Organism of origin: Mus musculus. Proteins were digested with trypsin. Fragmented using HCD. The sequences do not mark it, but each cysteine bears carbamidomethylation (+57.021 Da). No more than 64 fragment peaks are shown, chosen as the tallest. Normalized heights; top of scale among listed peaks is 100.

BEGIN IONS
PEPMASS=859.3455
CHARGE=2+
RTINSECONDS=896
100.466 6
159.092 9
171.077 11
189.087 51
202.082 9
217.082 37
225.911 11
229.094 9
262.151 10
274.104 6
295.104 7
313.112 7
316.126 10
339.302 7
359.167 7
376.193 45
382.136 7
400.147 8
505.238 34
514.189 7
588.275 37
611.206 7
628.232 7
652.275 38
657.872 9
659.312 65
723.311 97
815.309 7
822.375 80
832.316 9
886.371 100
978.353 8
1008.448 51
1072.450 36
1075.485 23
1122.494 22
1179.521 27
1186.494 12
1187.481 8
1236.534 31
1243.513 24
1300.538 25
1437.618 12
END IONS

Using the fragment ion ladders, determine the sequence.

Precursor m/z = 859.3455, charge = 2+, neutral mass = 1716.676 Da.

Reading from the C-terminal end, the y series starts at water plus a proton (19.018):
y2 262.151: +243.133 = a gap that fits D + K, or R + S (order open)
y3 376.193: +114.042 = N
y4 505.238: +129.045 = E
y5 652.275: +147.037 = M(+15.99)
y6 723.311: +71.036 = A
y7 886.371: +163.060 = Y
y8 1072.450: +186.079 = W
y9 1186.494: +114.044 = N
y10 1243.513: +57.019 = G
y11 1300.538: +57.025 = G
Final y -> MH+: 417.15 = a stretch of undetermined residues

We read the b series from the N-terminus, starting from a proton (1.007):
b2 217.082: +216.075 = a gap that fits D + T, or E + S (order open)
b3 274.104: +57.022 = G
b ion 832.316: +558.212 = a stretch of undetermined residues

b 274.104 plus y 1300.538 differs from the neutral mass plus two protons by 144.05 = a gap that fits G + S (order open)

Putting the steps together: (216.075 Da)G(144.05 Da)GGNWYAM[Oxidation]EN(243.133 Da). This is not a full sequence.

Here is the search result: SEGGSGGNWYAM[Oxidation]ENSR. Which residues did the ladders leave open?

- SE: calculated 216.075, observed 216.075
- GS: calculated 144.053, observed 144.05
- SR: calculated 243.133, observed 243.133
Its calculated mass is 1716.680 Da, and the precursor gives 1716.676.

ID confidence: near certain
Annotation: 159.092 = immonium W | 189.087 = a2 | 202.082 = internal NS | 217.082 = b2 | 229.094 = internal GGN | 262.151 = y2 | 274.104 = b3 | 313.112 = b4-H2O | 316.126 = internal SGGN | 359.167 = y3-NH3 | 376.193 = y3 | 400.147 = b5-H2O | 505.238 = y4 | 514.189 = b7-H2O | 588.275 = y5-CH4SO | 628.232 = b8-H2O | 652.275 = y5 | 659.312 = y6-CH4SO | 723.311 = y6 | 822.375 = y7-CH4SO | 832.316 = b9 | 886.371 = y7 | 978.353 = b10-NH3 | 1008.448 = y8-CH4SO | 1072.450 = y8 | 1122.494 = y9-CH4SO | 1179.521 = y10-CH4SO | 1186.494 = y9 | 1236.534 = y11-CH4SO | 1243.513 = y10 | 1300.538 = y11 | 1437.618 = y14-CH4SO